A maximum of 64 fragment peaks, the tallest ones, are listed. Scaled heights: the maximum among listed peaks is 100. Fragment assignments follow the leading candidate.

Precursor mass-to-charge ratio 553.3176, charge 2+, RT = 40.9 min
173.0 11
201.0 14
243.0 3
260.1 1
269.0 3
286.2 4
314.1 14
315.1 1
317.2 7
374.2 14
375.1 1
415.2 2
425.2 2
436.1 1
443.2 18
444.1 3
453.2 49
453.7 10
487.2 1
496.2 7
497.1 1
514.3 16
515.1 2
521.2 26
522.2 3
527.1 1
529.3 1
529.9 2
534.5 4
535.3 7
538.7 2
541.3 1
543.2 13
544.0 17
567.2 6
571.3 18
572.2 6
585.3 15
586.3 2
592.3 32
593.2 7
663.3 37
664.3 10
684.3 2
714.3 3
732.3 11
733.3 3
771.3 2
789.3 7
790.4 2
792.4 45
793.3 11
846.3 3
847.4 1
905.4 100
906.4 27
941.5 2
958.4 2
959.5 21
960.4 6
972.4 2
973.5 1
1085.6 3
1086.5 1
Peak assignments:
  905.4 y9
  453.2 y9²⁺
  792.4 y8
  663.3 y7
  592.3 y6
  906.4 y9 13C
  521.2 y5
  959.5 b10
  443.2 b4
  544.0 p-H2O²⁺
  514.3 b5
  585.3 b6
  374.2 y4
  314.1 b3
  201.0 b2
  793.3 y8 13C
  173.0 a2
  732.3 b7
  664.3 y7 13C
  496.2 b5-H2O
  789.3 b8
  593.2 y6 13C
  317.2 y3
  567.2 b6-H2O
  960.4 b10 13C
  286.2 a3
  522.2 y5 13C
  243.0 y2-NH3
  444.1 b4 13C
  714.3 b7-H2O
  846.3 b9
  733.3 b7 13C
  941.5 b10-H2O
  425.2 b4-H2O
  515.1 b5 13C
  586.3 b6 13C
  771.3 b8-H2O
  790.4 b8 13C
  375.1 y4 13C
  497.1 b5-H2O 13C
  847.4 b9 13C
  260.1 y2
Matches: {"SILEAAFGGIK": "firm"}
PTMs: none | Error: +2.5 ppm | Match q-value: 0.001 | Residues whose order the peaks leave open: S1-I2

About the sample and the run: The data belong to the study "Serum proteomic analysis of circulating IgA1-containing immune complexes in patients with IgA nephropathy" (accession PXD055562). Sample conditions: organism: Homo sapiens; material: blood serum; extract: polymeric IgA1 fraction. Protease: trypsin. Mass spectrometer: LTQ Orbitrap Velos. MS2 resolution: low (0.5 m/z tolerance).